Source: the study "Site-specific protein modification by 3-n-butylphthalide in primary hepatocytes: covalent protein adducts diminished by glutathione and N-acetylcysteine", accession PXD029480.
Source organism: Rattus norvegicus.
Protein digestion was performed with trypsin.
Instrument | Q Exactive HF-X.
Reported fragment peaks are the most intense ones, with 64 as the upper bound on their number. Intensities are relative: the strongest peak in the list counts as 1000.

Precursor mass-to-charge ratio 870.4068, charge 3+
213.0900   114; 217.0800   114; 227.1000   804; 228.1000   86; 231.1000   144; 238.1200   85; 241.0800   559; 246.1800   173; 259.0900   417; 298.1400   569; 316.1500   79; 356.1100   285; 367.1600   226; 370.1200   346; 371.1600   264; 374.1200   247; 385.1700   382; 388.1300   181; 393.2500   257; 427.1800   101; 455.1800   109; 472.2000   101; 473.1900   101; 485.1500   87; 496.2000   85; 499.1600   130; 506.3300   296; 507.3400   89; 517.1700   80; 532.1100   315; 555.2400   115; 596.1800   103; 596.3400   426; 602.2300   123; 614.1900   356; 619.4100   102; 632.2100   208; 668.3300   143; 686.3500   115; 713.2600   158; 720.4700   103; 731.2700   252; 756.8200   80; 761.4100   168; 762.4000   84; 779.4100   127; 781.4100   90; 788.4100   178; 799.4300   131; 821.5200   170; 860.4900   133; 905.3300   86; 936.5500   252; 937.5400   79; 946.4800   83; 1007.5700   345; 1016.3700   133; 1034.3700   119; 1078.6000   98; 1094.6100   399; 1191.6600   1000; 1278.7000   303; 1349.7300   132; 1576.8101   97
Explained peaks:
y2: 246.18
y3: 393.25
y4: 506.33
y5: 619.41
y6: 720.47
y7: 821.52
y8: 936.55
y9: 1007.57
y10: 1094.61
y11: 1191.66
y11²⁺: 596.34
y12: 1278.70
y13: 1349.73
y15²⁺: 788.41
b2: 259.09
b3: 388.13
b4: 517.17
b5: 632.21
b6: 731.27
b8: 905.33
b9: 1034.37
y15-H2O²⁺: 779.41
b2-H2O: 241.08
b3-H2O: 370.12
b4-H2O: 499.16
b5-H2O: 614.19
b6-H2O: 713.26
b9-H2O: 1016.37
a2: 231.10
internal SE: 217.08
internal EP: 227.10
internal PEA: 298.14
internal EED-H2O: 356.11
internal EED: 374.12
internal PEAS: 385.17
internal EPEA: 427.18
internal PSADT: 472.20
Proposed peptide: EEEEDVSSEPEASPSADTTILFVK - 99%
Modified residues: none
Theoretical neutral mass: 2608.1916 Da
Mass error: +2.7 ppm
Bond coverage: 19 of 23
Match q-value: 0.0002
Stretches of unproven order: P10-E11, V23-K24